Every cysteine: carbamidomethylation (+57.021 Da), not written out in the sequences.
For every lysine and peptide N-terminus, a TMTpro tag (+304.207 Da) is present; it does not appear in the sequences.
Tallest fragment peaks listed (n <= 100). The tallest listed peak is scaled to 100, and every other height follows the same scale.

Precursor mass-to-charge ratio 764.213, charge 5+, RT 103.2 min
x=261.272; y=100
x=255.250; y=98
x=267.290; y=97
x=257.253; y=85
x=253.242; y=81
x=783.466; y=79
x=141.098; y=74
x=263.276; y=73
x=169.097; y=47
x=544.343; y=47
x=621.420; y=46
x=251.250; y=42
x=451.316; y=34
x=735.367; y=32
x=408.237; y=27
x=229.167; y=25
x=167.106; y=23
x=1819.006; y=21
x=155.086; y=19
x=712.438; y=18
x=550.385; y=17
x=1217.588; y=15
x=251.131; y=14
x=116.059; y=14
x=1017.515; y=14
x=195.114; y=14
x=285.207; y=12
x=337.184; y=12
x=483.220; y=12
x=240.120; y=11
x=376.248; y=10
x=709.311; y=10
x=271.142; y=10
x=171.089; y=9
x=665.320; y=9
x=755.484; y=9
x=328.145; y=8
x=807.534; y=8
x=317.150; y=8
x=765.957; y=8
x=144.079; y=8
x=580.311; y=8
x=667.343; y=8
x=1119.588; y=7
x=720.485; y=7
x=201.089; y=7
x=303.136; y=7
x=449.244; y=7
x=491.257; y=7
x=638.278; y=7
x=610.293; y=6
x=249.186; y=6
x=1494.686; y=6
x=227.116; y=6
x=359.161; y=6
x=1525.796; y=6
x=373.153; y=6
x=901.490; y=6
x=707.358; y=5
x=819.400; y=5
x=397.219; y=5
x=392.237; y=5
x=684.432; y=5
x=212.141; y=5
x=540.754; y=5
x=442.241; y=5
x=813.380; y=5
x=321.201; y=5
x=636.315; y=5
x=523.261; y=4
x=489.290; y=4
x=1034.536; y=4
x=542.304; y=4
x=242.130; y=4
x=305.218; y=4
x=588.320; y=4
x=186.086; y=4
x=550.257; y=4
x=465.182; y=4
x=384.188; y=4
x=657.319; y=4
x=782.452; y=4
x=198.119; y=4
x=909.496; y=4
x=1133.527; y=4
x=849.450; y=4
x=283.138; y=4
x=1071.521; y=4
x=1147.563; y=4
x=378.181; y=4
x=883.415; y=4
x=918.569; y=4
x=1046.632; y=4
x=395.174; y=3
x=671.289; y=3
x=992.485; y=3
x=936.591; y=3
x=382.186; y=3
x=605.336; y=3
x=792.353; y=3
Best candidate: APAPAAPPAAATPEPQGEAPPAAATASSEQSVAVK
Match probability: 0.90
Competing matches: none in contention
Matched intensity: 18% | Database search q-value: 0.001 | Source protein: Brain abundant, membrane attached signal protein 1 (LOC113833947, A0A8C2LTY0) | Observed mass: 3816.029 Da | Order not fixed by the main ion series: P2-A3, P4-A5, P7-A19, P20-Q30
Fragment annotation: 783.47 -> b6+ | 544.34 -> b3+ | 621.42 -> y3+ | 451.32 -> y1+ | 712.44 -> b5+ | 550.39 -> y2+ | 376.25 -> b1+ | 807.53 -> y5+ | 720.49 -> y4+ | 684.43 -> a5+ | 909.50 -> y16++ | 918.57 -> y6-NH3+ | 1046.63 -> y7-H2O+

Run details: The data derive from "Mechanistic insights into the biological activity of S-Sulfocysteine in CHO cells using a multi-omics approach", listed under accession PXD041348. The sample derives from Cricetulus griseus. Enzyme used for proteolysis: trypsin. For these measurements the instrument was timsTOF Pro.